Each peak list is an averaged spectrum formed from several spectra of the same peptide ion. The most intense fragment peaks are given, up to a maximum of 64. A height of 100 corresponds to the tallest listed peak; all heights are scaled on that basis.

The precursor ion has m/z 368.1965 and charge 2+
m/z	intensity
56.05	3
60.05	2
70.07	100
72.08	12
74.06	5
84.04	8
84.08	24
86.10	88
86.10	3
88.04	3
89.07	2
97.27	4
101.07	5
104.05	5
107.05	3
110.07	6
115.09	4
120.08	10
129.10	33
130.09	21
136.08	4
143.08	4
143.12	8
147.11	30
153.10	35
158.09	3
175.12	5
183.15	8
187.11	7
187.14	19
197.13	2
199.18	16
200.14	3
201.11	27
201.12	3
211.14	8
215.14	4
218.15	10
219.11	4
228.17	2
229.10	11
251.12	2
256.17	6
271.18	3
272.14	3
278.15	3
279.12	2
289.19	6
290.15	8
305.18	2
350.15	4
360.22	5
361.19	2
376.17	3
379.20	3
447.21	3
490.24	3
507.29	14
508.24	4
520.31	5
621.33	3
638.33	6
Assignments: 147.11 [y1+ +K], 218.15 [y2+ +A], 289.19 [y3+ +A], 360.22 [y4+ +A], 507.29 [y5+ +F], 638.33 [y6+ +M], 229.10 [b2+ +PM], 376.17 [b3+ +F], 447.21 [b4+ +A], 129.10 [y1-H2O+], 130.09 [y1-NH3+], 200.14 [y2-H2O+], 201.12 [y2-NH3+], 271.18 [y3-H2O+], 201.11 [a2+], 290.15 [internal FAA], 350.15 [internal MFA], 361.19 [internal FAAA], 70.07 [imm(P)], 84.08 [imm(K-NH3)], 104.05 [imm(M)], 120.08 [imm(F)]
Proposed peptide: PMFAAAK 99%
Mods: none; Molecular formula: C34H54N8O8S; Theoretical neutral mass: 734.3785 Da; Intensity explained: 51%; Bonds covered: 6 of 6

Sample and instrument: The sample analysed here came from Escherichia coli. Note that fragmentation was by HCD.